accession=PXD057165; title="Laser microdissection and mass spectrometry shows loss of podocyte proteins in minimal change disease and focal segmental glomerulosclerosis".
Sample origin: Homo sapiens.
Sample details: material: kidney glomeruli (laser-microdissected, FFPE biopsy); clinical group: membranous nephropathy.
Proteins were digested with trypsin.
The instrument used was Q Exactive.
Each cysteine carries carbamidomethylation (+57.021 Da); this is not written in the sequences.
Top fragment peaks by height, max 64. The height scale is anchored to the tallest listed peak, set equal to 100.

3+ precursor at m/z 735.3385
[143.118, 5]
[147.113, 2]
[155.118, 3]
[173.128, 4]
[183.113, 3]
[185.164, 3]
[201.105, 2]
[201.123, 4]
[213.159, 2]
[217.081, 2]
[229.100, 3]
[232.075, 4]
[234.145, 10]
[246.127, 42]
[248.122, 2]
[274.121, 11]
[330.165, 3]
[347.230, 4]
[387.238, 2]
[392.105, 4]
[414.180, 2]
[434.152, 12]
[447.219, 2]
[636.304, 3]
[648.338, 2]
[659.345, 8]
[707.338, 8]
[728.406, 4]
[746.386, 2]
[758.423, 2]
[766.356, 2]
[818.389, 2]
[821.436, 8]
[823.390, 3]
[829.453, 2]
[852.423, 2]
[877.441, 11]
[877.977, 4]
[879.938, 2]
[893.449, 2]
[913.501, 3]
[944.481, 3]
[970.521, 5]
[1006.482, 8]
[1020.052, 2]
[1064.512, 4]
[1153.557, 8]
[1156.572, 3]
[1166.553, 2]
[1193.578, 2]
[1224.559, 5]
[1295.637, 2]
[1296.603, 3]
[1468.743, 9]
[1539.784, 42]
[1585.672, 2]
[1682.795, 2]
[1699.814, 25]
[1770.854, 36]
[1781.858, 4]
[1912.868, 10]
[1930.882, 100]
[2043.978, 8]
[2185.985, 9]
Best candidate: CLCACPFK(+14.02)FEGIACEISK
Assignment confidence: 0.90
Mods: methylation on K8
Molecular formula: C95H150N24O28S4
Mass error: +0.1 ppm
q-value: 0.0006
Assignments: 147.11 (y_1) | 173.13 (int IS-28) | 183.11 (int IS-18) | 201.12 (int IS) | 232.08 (int CA) | 234.15 (y_2) | 246.13 (a_2) | 274.12 (b_2) | 330.17 (int EIS) | 347.23 (y_3) | 387.24 (int PFK(+14.02)) | 392.11 (int CAC) | 434.15 (b_3) | 636.30 (y_5) | 648.34 (y_11^2+) | 707.34 (y_6) | 877.44 (y_8) | 1006.48 (y_9) | 1153.56 (y_10) | 1539.78 (y_13) | 1682.80 (y_14-17) | 1699.81 (y_14) | 1770.85 (y_15) | 1912.87 (y_16-18) | 1930.88 (y_16) | 2043.98 (y_17)